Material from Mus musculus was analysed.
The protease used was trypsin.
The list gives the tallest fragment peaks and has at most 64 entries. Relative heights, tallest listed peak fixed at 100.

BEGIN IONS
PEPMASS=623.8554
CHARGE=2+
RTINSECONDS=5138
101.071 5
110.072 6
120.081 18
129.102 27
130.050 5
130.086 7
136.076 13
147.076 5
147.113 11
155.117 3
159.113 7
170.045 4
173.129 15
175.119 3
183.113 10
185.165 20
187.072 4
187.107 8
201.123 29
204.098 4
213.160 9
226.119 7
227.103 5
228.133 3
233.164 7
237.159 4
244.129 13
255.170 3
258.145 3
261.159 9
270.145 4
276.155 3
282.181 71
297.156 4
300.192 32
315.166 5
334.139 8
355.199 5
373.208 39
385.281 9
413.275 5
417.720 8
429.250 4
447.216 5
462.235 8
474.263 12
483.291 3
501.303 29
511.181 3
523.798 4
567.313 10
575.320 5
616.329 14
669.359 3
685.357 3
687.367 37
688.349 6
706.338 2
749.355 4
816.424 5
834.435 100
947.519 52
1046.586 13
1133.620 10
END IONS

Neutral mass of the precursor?
A neutral mass of 1245.696 Da follows from (m/z − 1.00728) × 2.

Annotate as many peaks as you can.
imm F (120.081); y1-H2O (129.102); y1-NH3 (130.086); y1 (147.113); SV-CO internal (159.113); a2 (173.129); b2-H2O (183.113); VI-CO internal (185.165); AD internal (187.072); SV internal (187.107); b2 (201.123); VI internal (213.160); PE internal (227.103); IF-CO internal (233.164); DK internal (244.129); y2-H2O (258.145); IF internal (261.159); y2 (276.155); b3-H2O (282.181); b3 (300.192); ADK internal (315.166); FAD internal (334.139); y3-H2O (355.199); y3 (373.208); a4 (385.281); b4 (413.275); y7^2 (417.720); FADK internal (462.235); y8^2 (474.263); y4-H2O (483.291); y4 (501.303); y9^2 (523.798); y10^2 (567.313); y5 (616.329); y6-H2O (669.359); y6 (687.367); y7-H2O (816.424); y7 (834.435); y8 (947.519); y9 (1046.586); y10 (1133.620)

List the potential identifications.
LSVIFADKPEK
Probability correct: 99%
Other candidates: none